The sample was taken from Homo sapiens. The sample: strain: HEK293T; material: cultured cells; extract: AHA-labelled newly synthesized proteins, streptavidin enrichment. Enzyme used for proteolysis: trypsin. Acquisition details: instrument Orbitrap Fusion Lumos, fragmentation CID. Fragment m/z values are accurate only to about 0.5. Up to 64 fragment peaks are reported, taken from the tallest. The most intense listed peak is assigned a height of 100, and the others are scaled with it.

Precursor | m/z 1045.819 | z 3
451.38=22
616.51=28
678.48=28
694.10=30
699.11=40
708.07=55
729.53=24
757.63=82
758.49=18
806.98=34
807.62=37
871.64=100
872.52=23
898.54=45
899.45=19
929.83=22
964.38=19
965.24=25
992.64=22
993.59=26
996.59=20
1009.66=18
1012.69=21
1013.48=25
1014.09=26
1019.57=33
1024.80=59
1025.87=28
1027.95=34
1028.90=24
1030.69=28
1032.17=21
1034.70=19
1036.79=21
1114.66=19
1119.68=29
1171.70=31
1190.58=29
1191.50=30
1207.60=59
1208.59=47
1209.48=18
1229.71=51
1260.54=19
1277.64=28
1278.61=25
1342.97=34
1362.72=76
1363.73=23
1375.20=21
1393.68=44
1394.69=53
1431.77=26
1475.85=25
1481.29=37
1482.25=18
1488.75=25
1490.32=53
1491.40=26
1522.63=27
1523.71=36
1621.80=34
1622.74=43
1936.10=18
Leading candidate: (tmtpro)-EYWDYESHVVEWGN(deam)QDDYQLVR
Confidence: 75%
Close rivals: (tmtpro)-EYWDYESHVVEWGNQ(deam)DDYQLVR (prob. 20%)
The site of the modification is ambiguous.
Peak identities (first sequence): 678.48 is y5, 1208.59 is y10, 1394.69 is y11, 1523.71 is y12, 1622.74 is y13, 929.83 is y15(2+), 1119.68 is y18(2+), 898.54 is b4, 1190.58 is b6, 1277.64 is b7, 708.07 is b8(2+), 757.63 is b9(2+), 806.98 is b10(2+), 871.64 is b11(2+), 1114.66 is b15(2+), 1229.71 is b17(2+), 1375.20 is b19(2+), 1431.77 is b20(2+), 1481.29 is b21(2+), 964.38 is b12(2+) or y16-H2O(2+), 899.45 is b4 M+1, 1209.48 is y10 M+1, 1278.61 is b7 M+1